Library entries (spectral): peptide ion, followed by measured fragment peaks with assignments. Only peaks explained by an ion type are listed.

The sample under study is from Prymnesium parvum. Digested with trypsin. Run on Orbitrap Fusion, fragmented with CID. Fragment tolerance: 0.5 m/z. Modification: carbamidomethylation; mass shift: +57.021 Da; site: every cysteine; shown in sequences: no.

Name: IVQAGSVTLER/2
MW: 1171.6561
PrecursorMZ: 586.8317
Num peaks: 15
175.24 19 y1
185.06 15 a2
213.19 41 b2
304.22 46 y2
341.21 51 b3
412.24 52 b4
469.26 25 b5
518.26 50 y4
578.79 100 p-NH3++
617.33 16 y5
704.33 16 y6
761.44 62 y7
815.44 14 y8-NH3
832.42 94 y8
960.49 16 y9
Confidence: 99%